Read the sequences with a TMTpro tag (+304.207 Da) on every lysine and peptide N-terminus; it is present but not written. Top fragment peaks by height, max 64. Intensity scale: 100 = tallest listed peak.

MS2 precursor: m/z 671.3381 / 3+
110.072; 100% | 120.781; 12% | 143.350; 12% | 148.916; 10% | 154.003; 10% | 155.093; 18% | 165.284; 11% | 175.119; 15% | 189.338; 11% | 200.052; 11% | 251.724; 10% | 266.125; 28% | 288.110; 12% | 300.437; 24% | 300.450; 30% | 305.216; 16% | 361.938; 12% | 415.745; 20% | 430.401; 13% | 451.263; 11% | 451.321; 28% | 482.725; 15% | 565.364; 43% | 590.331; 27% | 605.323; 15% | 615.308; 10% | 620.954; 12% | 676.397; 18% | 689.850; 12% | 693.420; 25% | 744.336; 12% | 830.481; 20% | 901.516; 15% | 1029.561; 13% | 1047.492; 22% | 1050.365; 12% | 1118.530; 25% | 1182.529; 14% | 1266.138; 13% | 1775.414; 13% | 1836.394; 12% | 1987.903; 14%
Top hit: GQDM[Oxidation]ETEAHQNK
P(correct): 99%
Also possible: none
Chemical formula: C70[13C]14H136N20[15N]4O30S
Calculated mass: 2010.9926 Da
Error: -0.1 ppm
Share of listed intensity explained: 48%
Backbone bonds with an ion: 6 of 11
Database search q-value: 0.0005
Protein: Transmembrane emp24 domain-containing protein 2 (TMED2, Q15363)
Position in protein: 118-129
Residues the ladder does not order: G1-D3, M4-E7
Fragment assignments:
110.072 Imm-H
305.216 intact tag
415.745 y4^2
451.263 y5^2
451.321 y1
565.364 y2
605.323 b3
676.397 y3-17
693.420 y3
830.481 y4
901.516 y5
1047.492 b7-64
1118.530 b8-64
1182.529 b8

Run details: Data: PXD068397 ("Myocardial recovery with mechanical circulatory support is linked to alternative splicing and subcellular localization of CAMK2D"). The biological source of the sample is Homo sapiens. The study seeks molecular signatures of myocardial recovery (reverse remodeling) after left ventricular assist device support in heart failure. Paired pre- and post-LVAD myocardial samples from responders and non-responders, plus non-failing control hearts, were profiled by RNA-seq and TMT proteomics and phosphoproteomics, with follow-up in rodent cardiomyocytes and engineered heart tissues. Proteins were proteolysed with trypsin. The mass spectrometer was Q Exactive HF-X. Note that fragments of known charge are reported as if singly charged.